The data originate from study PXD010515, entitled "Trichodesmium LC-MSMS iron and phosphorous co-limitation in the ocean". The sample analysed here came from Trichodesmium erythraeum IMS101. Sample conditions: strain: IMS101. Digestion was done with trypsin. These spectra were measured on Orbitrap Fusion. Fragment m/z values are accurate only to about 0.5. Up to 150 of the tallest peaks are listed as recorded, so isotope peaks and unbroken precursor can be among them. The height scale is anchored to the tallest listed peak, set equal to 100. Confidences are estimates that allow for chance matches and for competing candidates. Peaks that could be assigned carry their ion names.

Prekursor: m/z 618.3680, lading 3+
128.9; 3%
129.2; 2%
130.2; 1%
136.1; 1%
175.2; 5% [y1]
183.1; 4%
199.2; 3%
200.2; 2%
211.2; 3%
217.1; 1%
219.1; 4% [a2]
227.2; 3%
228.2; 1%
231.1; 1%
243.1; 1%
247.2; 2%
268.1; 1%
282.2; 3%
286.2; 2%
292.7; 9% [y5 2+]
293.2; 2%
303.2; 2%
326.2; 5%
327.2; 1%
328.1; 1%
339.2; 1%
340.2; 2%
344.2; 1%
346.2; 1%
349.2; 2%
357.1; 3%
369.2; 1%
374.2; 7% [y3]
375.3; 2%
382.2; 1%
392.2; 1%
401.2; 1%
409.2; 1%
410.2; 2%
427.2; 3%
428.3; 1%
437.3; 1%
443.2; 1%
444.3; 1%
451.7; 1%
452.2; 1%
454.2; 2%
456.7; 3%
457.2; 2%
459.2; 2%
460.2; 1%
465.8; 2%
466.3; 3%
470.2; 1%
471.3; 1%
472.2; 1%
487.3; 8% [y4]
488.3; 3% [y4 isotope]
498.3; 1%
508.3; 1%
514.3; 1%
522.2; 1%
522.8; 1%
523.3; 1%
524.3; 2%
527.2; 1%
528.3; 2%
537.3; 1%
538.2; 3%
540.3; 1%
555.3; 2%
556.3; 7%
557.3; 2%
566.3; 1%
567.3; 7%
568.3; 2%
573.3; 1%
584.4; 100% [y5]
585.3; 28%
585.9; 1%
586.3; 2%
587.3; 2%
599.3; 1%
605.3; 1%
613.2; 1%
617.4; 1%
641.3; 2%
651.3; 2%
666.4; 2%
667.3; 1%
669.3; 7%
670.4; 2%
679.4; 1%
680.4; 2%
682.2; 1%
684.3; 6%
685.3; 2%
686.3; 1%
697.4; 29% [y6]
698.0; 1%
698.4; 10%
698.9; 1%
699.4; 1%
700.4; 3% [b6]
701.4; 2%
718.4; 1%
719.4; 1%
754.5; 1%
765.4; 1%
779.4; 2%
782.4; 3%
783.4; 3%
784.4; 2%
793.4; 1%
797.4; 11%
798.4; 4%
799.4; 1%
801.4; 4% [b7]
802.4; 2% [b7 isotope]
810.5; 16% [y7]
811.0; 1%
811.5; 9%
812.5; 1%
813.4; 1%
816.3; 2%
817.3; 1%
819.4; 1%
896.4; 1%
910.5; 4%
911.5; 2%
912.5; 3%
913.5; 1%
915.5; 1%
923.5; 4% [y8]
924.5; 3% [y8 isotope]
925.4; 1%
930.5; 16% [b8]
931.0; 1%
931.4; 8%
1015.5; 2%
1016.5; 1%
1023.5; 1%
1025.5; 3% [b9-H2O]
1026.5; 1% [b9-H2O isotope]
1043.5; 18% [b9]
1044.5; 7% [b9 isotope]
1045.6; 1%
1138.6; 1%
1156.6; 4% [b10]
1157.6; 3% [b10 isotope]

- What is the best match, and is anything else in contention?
  FVKPLDTELILPLAQR (prob. 0.99)

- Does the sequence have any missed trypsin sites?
  No missed sites.